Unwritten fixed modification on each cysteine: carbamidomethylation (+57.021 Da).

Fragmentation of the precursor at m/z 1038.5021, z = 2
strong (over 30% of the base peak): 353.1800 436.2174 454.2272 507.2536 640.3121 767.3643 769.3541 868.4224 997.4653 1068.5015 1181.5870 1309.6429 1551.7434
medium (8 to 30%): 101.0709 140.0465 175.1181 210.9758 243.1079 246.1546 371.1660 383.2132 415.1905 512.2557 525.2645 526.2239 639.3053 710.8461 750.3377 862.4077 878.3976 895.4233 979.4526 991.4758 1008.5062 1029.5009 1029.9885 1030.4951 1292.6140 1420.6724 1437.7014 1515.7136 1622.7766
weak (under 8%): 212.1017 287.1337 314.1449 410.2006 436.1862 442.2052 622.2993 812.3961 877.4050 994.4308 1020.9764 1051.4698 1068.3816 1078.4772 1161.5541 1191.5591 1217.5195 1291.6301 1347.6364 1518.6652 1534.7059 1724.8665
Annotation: 175.1181 (y1 +R), 246.1546 (y2 +A), 383.2132 (y3 +H), 512.2557 (y4 +E), 640.3121 (y5 +Q), 769.3541 (y6 +E), 868.4224 (y7 +V), 997.4653 (y8 +E), 1068.5015 (y9 +A), 1181.5870 (y10 +L), 1309.6429 (y11 +Q), 1437.7014 (y12 +Q), 1551.7434 (y13 +N), 1622.7766 (y14 +A), 353.1800 (b3 +[Gln->pyro-Glu]-QLQ), 454.2272 (b4 +T), 525.2645 (b5 +A), 639.3053 (b6 +N), 767.3643 (b7 +Q), 895.4233 (b8 +Q), 1008.5062 (b9 +L), 622.2993 (y5-H2O), 979.4526 (y8-H2O), 1051.4698 (y9-NH3), 1291.6301 (y11-H2O), 1292.6140 (y11-NH3), 1420.6724 (y12-NH3), 710.8461 (y12-NH3++), 1534.7059 (y13-NH3), 436.2174 (b4-H2O), 507.2536 (b5-H2O), 750.3377 (b7-NH3), 877.4050 (b8-H2O), 878.3976 (b8-NH3), 991.4758 (b9-NH3), 1191.5591 (b11-NH3), 1029.5009 (precursor-H2O++), 1029.9885 (precursor-NH3++), 243.1079 (NQ internal), 287.1337 (TAN internal), 314.1449 (ANQ internal), 371.1660 (NQQ internal), 415.1905 (QTAN internal), 442.2052 (ANQQ internal), 101.0709 (imm(Q)), 1030.4951 (precursor-NH3++ iso1)
Ranking:
- [Gln->pyro-Glu]-QLQTANQQLAEVEQEHAR - 90%
PTMs: cyclisation to pyroglutamate on the N-terminus
Theoretical neutral mass: 2075.0032 Da
Explained intensity: 88%
Bond coverage: 15 of 17
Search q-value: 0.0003
Protein match: Rootletin-like isoform X1 (LOC116290534, A0A6P8HCS5)
Measured neutral mass: 2074.990 Da
Stretches of unproven order: Q1-Q3

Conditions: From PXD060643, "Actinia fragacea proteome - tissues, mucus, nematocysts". The sample comes from Actinia fragacea. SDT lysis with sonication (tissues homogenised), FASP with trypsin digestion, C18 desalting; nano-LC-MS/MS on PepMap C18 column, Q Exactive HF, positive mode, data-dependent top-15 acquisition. Sample conditions: extract: SDT buffer protein extract, trypsin digest. Digestion of the proteins employed trypsin. Spectra were acquired on Q Exactive HF.